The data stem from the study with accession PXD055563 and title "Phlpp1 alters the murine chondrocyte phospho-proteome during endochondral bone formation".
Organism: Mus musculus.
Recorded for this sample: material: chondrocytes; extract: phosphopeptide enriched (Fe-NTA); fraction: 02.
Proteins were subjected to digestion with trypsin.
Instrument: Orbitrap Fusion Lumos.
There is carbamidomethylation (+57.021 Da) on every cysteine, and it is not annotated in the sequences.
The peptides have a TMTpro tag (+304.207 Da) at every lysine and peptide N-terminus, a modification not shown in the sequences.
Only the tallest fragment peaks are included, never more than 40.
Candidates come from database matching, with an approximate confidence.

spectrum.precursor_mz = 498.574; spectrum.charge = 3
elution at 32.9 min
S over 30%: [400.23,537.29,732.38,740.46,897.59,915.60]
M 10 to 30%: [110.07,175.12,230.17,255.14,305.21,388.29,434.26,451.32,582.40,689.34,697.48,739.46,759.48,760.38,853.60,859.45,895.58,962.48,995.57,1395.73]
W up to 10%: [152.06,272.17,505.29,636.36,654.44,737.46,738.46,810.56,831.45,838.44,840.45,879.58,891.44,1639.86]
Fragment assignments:
- y1, 175.12
- y2, 272.17
- y4, 400.23
- y5, 537.29
- y6, 636.36
- b1, 434.26
- b2, 505.29
- y2-NH3, 255.14
- y9-H3PO4, 891.44
- y10-H3PO4, 962.48
- b4-H3PO4, 689.34
- b5-H3PO4, 760.38
- b6-H3PO4, 859.45
- imm. H, 110.07
- tag ion, 305.21
Proposed sequence: EADS[Phospho]AVHGAPR
Match confidence: confident, 99%
Other candidates: nothing close
Modifications: phosphorylation on S4
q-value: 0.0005
Protein: Lysosomal dipeptide transporter MFSD1 (Mfsd1, Q9DC37)
Residues: 17-27
Organism: Mus musculus
Precursor neutral mass: 1492.700 Da
Order not shown by the fragments: D3-A5, G8-A9